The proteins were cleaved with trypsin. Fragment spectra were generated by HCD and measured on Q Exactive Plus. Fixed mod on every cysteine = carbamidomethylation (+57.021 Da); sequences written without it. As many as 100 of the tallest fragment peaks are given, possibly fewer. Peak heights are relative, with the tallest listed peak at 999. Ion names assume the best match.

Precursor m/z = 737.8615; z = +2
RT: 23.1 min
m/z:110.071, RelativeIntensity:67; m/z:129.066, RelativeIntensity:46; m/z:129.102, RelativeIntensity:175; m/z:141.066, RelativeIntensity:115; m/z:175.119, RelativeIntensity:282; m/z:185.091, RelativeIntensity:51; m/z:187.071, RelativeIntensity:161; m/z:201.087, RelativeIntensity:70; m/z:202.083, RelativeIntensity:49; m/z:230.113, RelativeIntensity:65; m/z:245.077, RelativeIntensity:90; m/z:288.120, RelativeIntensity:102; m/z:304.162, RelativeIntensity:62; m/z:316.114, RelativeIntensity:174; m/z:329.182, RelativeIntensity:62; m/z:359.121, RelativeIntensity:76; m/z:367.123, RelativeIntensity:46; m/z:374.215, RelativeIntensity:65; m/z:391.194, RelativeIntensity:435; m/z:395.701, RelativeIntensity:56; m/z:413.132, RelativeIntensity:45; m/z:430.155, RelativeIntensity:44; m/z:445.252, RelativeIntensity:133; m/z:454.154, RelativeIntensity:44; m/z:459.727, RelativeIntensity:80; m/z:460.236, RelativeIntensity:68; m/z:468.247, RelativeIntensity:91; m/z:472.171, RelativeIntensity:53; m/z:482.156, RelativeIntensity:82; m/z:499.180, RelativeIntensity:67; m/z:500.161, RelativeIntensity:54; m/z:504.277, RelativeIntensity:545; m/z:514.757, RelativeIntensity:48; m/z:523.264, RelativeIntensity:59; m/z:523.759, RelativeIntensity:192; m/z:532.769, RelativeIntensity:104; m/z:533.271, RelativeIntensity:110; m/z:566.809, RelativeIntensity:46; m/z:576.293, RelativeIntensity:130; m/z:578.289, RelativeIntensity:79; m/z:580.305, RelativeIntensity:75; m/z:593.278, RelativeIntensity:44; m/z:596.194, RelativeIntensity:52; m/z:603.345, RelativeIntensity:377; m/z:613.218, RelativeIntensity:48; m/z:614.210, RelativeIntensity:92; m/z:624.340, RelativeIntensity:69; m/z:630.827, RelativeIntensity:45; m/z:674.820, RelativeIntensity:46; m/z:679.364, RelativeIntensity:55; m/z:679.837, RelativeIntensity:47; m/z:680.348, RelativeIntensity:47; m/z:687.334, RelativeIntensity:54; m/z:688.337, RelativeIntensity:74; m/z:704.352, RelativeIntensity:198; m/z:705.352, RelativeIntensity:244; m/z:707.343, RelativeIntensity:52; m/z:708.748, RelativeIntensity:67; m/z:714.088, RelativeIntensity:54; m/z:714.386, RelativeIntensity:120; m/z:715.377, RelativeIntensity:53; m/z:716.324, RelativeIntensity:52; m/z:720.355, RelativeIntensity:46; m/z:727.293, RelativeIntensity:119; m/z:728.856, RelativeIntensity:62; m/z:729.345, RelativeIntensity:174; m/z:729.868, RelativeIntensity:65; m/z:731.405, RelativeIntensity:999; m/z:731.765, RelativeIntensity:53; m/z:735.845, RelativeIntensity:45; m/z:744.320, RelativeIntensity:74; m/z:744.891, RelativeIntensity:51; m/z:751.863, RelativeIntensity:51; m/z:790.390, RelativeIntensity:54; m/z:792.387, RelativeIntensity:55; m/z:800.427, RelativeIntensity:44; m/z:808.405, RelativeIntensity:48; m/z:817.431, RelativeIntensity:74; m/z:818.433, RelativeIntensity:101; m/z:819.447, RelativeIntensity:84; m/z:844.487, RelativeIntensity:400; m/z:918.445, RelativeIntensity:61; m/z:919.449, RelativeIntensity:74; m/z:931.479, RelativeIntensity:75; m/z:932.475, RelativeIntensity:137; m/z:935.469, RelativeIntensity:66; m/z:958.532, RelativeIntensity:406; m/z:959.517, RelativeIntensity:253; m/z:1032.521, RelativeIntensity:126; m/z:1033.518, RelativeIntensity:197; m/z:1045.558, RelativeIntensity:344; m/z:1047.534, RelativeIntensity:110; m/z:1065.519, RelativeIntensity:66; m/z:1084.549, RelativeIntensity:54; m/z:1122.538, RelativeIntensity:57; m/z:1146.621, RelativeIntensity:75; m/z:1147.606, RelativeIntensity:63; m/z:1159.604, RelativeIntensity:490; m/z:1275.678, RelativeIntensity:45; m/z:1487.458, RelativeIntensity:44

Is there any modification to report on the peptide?
Yes. Modification(s): deamidation on N2.

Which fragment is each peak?
175.119 y1 +R, 304.162 y2 +E, 391.194 y3 +S, 504.277 y4 +L, 603.345 y5 +V, 731.405 y6 +Q, 844.487 y7 +I, 958.532 y8 +N, 1045.558 y9 +S, 1159.604 y10 +N, 580.305 y10^2, 187.071 b2 +AN(deam), 316.114 b3 +E, 430.155 b4 +N, 744.320 b7 +SNI, 413.132 b4-NH3, 499.180 b5-H2O, 500.161 b5-NH3, 613.218 b6-H2O, 614.210 b6-NH3, 727.293 b7-NH3, 288.120 a3, 716.324 a7, 728.856 parent-H2O^2, 729.345 parent-NH3^2, 202.083 int(NS), 245.077 int(N(deam)E), 359.121 int(N(deam)EN)

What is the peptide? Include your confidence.
AN(deam)ENSNIQVLSER
Posterior probability: 98%
Alternatives: none in contention

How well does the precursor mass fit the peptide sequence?
The m/z should be 737.8603 in theory, so the error is +1.7 ppm.

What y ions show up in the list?
y1, y2, y3, y4, y5, y6, y7, y8, y9 and y10.